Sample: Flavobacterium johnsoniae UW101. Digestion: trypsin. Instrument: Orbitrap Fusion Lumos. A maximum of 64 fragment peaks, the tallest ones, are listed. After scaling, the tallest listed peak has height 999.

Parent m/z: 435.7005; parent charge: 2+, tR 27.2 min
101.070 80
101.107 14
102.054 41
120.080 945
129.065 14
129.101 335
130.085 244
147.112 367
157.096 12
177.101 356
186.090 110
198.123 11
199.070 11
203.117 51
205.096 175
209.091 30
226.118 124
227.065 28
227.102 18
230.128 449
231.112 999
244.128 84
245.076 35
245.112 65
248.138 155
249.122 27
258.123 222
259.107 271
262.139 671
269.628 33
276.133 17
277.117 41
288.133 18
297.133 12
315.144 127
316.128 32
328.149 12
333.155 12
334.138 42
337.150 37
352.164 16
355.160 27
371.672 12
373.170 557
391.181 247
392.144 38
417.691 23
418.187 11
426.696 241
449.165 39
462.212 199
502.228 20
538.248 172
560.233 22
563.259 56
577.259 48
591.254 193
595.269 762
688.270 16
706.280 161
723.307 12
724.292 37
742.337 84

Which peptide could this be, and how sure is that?
QFGFEDK, 99%

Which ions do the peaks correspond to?
  101.070 a1
  101.107 immonium K
  102.054 immonium E
  120.080 immonium F
  129.101 y1-18
  130.085 y1-17
  147.112 y1
  177.101 internal FG-28
  205.096 internal FG
  227.065 internal ED-18
  244.128 y2-18
  245.076 internal ED
  245.112 y2-17
  248.138 a2
  249.122 internal FE-28
  258.123 b2-18
  259.107 b2-17
  262.139 y2
  269.628 y4^2
  276.133 b2
  277.117 internal FE
  315.144 b3-18
  316.128 b3-17
  333.155 b3
  334.138 internal GFE
  352.164 internal FGF
  371.672 y6^2
  373.170 y3-18
  391.181 y3
  392.144 internal FED
  426.696 precursor-18^2
  449.165 internal GFED
  462.212 b4-18
  538.248 y4
  577.259 y5-18
  591.254 b5-18
  595.269 y5
  706.280 b6-18
  724.292 b6
  742.337 y6